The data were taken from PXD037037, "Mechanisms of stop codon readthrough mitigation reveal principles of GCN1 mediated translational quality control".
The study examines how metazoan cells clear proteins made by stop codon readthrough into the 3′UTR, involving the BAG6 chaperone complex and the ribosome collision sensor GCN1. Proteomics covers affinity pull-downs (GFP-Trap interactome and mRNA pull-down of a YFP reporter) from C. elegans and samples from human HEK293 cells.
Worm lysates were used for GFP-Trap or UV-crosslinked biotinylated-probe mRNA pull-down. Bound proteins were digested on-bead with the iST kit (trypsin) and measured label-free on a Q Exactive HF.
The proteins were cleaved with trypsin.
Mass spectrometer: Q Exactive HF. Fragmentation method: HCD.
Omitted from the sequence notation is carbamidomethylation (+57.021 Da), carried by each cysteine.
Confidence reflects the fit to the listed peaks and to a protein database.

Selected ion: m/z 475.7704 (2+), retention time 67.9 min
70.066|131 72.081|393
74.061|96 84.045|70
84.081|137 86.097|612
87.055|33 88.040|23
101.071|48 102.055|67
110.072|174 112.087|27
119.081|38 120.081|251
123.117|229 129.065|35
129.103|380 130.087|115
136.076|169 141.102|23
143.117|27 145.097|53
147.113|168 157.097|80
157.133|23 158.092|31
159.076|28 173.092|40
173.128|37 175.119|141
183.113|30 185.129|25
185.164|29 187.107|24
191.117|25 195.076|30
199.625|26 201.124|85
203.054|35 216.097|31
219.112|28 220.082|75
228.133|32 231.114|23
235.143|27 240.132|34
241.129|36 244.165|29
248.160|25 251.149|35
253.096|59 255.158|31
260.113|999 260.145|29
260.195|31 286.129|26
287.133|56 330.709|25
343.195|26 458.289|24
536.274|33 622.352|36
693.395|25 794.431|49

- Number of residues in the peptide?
  9 residues.

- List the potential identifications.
  GVTAFNTIK - near certain

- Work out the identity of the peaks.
  147.113 y1 +K, 260.195 y2 +I, 622.352 y5 +FNT, 693.395 y6 +A, 794.431 y7 +T, 157.097 b2 +GV, 130.087 y1-NH3, 240.132 b3-H2O, 129.103 a2, 72.081 imm(V), 74.061 imm(T), 84.081 imm(K-NH3), 86.097 imm(L/I), 87.055 imm(N), 120.081 imm(F)

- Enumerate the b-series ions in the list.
  b2.

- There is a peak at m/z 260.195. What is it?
  mz=260.195; ion=y2; description=the last 2 residues (IK), charge 1+